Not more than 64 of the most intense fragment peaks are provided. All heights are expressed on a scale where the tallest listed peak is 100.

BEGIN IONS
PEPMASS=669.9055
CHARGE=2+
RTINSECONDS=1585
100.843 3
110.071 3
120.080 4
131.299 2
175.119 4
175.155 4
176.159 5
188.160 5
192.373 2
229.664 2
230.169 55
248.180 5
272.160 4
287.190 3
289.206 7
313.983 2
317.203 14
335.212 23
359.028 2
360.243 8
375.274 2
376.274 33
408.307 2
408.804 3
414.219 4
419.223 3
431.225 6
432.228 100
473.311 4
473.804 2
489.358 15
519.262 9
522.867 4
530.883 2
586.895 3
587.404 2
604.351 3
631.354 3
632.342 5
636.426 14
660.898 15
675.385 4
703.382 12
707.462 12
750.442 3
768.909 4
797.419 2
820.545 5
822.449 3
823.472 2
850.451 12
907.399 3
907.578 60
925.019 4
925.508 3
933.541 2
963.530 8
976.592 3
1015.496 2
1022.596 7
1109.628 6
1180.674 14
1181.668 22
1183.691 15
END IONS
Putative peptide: [+229.1629]-SN[+0.9840]SLAFIK[+229.1629] 99%
Monoisotopic mass: 1337.7960 Da | Precursor mass error: +0.3 ppm | Share of listed intensity explained: 68% | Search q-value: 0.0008 | Source protein: Dynein heavy chain, cytosolic (DYNC1H1, F1NKL4)
Labelled peaks: imm. F at 120.080, whole tag at 230.169, internal SLA at 272.160, a1 at 289.206, b1 at 317.203, y1 at 376.274, b2-H2O at 414.219, b2 at 432.228, y2 at 489.358, b3 at 519.262, a4 at 604.351, b4 at 632.342, y3 at 636.426, p-H2O^2 at 660.898, a5 at 675.385, b5 at 703.382, y4 at 707.462, y5 at 820.545, a6 at 822.449, b6 at 850.451, y6 at 907.578, b7 at 963.530, y7 at 1022.596

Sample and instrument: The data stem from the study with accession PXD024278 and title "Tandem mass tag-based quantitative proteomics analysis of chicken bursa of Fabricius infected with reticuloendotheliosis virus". Taxonomy: Gallus gallus. Recorded for this sample: strain: specific-pathogen-free chicken; material: bursa of Fabricius; fraction: 5. Digestion: trypsin. Run on Q Exactive Plus, fragmented with HCD.